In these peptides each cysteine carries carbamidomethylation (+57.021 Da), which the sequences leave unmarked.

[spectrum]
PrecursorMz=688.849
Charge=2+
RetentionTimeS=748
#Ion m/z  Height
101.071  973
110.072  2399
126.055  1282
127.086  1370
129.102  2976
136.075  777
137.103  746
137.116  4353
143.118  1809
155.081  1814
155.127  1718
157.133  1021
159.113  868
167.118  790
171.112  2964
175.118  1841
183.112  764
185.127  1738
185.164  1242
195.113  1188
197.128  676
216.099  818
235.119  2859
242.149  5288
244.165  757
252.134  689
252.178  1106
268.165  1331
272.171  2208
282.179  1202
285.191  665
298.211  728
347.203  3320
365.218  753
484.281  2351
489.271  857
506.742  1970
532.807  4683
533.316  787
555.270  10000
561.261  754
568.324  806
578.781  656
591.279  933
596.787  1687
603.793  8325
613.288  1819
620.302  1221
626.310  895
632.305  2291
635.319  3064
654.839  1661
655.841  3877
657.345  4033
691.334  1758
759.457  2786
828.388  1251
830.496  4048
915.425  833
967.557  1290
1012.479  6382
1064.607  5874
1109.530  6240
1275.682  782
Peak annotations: 555.270 (y11^2) | 603.793 (y12^2) | 1012.479 (y10) | 1109.530 (y11) | 347.203 (y3) | 171.112 (b2) | 110.072 (H immonium) | 632.305 (y13^2) | 506.742 (y10^2) | 175.118 (y1) | 143.118 (a2) | 691.334 (y7) | 268.165 (b3) | 828.388 (y8) | 620.302 (y6) | 915.425 (y9) | 365.218 (b4) | 252.134 (GPP internal)
Top candidate: LGPPPSHASADATR
Est. probability: 99%
Modified residues: none
Molecular formula: C58H93N19O20
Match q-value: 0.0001
Stretches of unproven order: S9-D11, A12-T13

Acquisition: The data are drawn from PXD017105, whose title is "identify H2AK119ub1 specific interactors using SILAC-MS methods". Sample species: Homo sapiens. The peptides result from digestion with trypsin. The instrument in this experiment was Q Exactive; ions were fragmented by HCD.